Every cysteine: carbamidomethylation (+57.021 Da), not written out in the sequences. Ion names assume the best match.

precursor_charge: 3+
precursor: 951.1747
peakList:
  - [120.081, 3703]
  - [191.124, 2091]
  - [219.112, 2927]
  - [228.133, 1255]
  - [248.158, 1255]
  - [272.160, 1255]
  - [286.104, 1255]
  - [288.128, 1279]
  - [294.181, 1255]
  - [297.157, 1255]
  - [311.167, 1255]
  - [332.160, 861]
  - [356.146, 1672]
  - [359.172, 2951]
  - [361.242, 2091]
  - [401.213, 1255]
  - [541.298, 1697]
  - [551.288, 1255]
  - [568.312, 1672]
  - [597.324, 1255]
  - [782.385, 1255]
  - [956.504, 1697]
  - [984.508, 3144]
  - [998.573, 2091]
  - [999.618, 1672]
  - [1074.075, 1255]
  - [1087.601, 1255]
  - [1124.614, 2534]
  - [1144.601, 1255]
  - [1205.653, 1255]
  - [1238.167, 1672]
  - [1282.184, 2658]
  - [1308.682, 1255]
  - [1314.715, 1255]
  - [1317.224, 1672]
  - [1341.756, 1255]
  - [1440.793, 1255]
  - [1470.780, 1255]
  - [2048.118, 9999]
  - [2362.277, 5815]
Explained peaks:
248.16: y2
361.24: y3
2048.12: y17
1074.08: y18^2+
1124.61: y19^2+
2362.28: y20
1238.17: y21^2+
1317.22: y23^2+
219.11: b2
1308.68: y11-H2O
359.17: b4-H2O
228.13: LN internal
272.16: ASL internal
356.15: PEE internal
120.08: F immonium
Top hit: AFASLNTVPEELRPYVPLFCSVLTK, 0.90
Mods: only the fixed ones
Error: +1.2 ppm
Share of listed intensity explained: 52%
Cleavages seen: 8 of 24
Precursor neutral mass: 2850.502 Da
Residues whose order the peaks leave open: A1-F2, A3-S4, P9-V22, T24-K25

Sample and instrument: Sample species: Sus scrofa domesticus. Sperm pellets extracted in urea/thiourea/CHAPS buffer, cleaned by 1D SDS-PAGE, in-gel trypsin digestion; nanoLC C18 180 min gradient on TripleTOF 5600, data-dependent acquisition for the spectral library and SWATH for quantification. Experimental condition: material: spermatozoa. Proteolysis was carried out with trypsin. Acquisition instrument: TripleTOF 5600.